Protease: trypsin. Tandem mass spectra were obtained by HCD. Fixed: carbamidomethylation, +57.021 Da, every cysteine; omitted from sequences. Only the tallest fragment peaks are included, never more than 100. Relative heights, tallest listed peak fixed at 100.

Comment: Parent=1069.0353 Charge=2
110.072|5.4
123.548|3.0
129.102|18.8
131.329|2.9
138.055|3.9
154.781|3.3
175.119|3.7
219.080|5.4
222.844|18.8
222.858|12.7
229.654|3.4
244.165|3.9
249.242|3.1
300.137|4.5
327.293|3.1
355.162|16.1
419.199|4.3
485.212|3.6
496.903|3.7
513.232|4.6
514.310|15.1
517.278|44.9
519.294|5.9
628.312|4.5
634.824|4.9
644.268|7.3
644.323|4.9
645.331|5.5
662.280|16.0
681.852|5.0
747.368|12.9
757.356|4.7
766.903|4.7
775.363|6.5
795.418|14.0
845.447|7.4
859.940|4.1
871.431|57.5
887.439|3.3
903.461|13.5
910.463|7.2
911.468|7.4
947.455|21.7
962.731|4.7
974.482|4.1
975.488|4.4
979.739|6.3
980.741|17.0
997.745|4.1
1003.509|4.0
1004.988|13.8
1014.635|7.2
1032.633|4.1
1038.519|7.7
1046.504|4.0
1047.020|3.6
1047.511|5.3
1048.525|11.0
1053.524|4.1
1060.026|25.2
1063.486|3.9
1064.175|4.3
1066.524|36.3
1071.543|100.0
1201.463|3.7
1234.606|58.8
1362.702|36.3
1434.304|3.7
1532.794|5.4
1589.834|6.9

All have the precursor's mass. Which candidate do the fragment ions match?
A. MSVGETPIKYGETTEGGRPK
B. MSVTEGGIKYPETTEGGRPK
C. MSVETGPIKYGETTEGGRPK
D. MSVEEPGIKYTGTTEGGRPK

Answer: B

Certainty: near certain, 99%
Identified fragments: y2 at 244.165 | y5 at 514.310 | y8 at 845.447 | y9 at 974.482 | y10 at 1071.543 | y11 at 1234.606 | y12 at 1362.702 | y12^2 at 681.852 | y14 at 1532.794 | y14^2 at 766.903 | y15 at 1589.834 | y15^2 at 795.418 | y16^2 at 859.940 | y17^2 at 910.463 | y19^2 at 1003.509 | b2 at 219.080 | b4 at 419.199 | b7 at 662.280 | b8 at 775.363 | b9 at 903.461 | b10 at 1066.524 | b18^2 at 947.455 | y1-H2O at 129.102 | y10-H2O at 1053.524 | b3-H2O at 300.137 | b7-H2O at 644.268 | b8-H2O at 757.356 | a8 at 747.368 | precursor-H2O^2 at 1060.026 | y9 13C at 975.488